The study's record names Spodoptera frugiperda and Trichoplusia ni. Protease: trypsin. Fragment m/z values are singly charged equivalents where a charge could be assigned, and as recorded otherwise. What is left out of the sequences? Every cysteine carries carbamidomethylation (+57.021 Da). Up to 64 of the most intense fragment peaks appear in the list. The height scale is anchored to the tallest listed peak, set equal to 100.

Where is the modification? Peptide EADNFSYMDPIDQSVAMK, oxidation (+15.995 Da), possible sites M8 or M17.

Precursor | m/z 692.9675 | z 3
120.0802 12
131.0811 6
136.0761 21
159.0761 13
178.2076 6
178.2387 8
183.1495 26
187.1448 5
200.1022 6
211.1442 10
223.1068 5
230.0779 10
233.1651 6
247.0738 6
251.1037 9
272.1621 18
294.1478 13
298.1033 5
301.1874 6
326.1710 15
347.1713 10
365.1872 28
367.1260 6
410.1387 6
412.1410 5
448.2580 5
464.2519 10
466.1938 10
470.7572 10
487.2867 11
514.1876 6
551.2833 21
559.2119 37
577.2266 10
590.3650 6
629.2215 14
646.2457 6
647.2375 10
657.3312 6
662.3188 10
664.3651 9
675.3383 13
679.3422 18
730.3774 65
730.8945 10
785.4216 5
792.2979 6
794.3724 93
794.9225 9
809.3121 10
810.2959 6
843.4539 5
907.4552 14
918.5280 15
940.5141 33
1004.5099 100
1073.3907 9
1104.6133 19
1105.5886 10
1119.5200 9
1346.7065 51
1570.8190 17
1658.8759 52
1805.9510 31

The ion evidence from y3 at 365.1872, y7 at 794.3724 and y9 at 1004.5099 matches a modified M17 and not a modification on M8. Site = M17; peptide = EADNFSYMDPIDQSVAM(+15.99)K.

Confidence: near certain, 99%
Peak identities: 294.1478 is y2; 365.1872 is y3; 464.2519 is y4; 551.2833 is y5; 679.3422 is y6; 794.3724 is y7; 907.4552 is y8; 1004.5099 is y9; 1119.5200 is y10; 577.2266 is b5; 1073.3907 is b9; 301.1874 is y3-CH4SO; 487.2867 is y5-CH4SO; 662.3188 is y6-NH3; 730.3774 is y7-CH4SO; 843.4539 is y8-CH4SO; 940.5141 is y9-CH4SO; 298.1033 is b3-H2O; 412.1410 is b4-H2O; 559.2119 is b5-H2O; 646.2457 is b6-H2O; 647.2375 is b6-NH3; 809.3121 is b7-H2O; 810.2959 is b7-NH3; 183.1495 is int PI-CO; 211.1442 is int PI; 223.1068 is int SY-CO; 230.0779 is int DN; 247.0738 is int MD; 251.1037 is int SY; 326.1710 is int DPI; 410.1387 is int YMD; 120.0802 is Imm-F; 136.0761 is Imm-Y